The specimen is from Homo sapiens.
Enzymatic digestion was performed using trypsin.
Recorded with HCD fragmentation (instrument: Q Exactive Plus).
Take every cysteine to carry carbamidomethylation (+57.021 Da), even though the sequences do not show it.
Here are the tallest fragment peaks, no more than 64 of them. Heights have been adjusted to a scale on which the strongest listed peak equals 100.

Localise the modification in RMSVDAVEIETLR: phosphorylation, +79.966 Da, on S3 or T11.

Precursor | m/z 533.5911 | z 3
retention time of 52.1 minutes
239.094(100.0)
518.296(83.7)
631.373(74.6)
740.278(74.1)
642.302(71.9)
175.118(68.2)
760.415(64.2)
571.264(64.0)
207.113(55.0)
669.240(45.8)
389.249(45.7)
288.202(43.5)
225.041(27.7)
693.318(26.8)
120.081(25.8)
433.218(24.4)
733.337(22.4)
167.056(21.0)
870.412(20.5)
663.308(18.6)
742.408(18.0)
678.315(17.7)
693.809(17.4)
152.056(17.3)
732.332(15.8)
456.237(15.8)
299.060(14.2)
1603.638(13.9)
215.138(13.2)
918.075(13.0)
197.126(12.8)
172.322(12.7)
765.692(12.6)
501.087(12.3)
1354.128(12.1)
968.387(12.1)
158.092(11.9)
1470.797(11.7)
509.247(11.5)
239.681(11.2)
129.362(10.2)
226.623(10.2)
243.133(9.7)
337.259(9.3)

S3, not T11, is consistent with y4+ at 518.296, y5+ at 631.373 and b6+ at 740.278. Site: S3. Peptide: RMS(ph)VDAVEIETLR.

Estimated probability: 0.99
Peak labels: {"y1+": 175.12, "y2+": 288.20, "y3+": 389.25, "y4+": 518.30, "y5+": 631.37, "y6+": 760.42, "b5+": 669.24, "b6+": 740.28, "b8+": 968.39, "y1-NH3+": 158.09, "y6-H2O+": 742.41, "b4-H3PO4+": 456.24, "b5-H3PO4+": 571.26, "b6-H3PO4+": 642.30, "b8-H3PO4+": 870.41, "internal TL-H2O": 197.13, "internal TL": 215.14, "internal EI": 243.13}